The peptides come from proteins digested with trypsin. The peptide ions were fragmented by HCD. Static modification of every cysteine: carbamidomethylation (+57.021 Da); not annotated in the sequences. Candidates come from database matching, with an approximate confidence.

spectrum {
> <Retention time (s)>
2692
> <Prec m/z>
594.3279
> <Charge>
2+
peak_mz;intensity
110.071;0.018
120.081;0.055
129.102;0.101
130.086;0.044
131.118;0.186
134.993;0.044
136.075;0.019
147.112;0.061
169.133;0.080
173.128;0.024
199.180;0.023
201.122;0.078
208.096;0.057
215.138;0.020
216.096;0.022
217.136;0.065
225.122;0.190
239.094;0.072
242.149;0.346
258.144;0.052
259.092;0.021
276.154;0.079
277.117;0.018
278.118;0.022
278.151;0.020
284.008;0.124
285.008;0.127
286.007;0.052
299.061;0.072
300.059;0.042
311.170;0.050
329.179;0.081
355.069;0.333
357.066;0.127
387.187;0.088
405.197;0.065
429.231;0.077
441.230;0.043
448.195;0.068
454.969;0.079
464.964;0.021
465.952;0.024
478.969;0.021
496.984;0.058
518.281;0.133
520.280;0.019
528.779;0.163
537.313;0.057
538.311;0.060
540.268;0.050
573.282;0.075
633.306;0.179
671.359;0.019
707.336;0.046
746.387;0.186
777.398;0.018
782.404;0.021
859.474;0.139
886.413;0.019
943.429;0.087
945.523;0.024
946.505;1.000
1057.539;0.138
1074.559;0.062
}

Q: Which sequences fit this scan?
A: IQSLLDIQ(+0.98)EK (confidence 99%)

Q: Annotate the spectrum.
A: 147.112 (y1) | 276.154 (y2) | 405.197 (y3) | 518.281 (y4) | 633.306 (y5) | 746.387 (y6) | 859.474 (y7) | 946.505 (y8) | 1074.559 (y9) | 242.149 (b2) | 329.179 (b3) | 129.102 (y1-18) | 130.086 (y1-17) | 258.144 (y2-18) | 387.187 (y3-18) | 1057.539 (y9-17) | 528.779 (y9-18(2+)) | 225.122 (b2-17) | 311.170 (b3-18) | 173.128 (internal-SL-28) | 201.122 (internal-SL) | 216.096 (internal-QS) | 259.092 (internal-Q(+0.98)E) | 429.231 (internal-SLLD)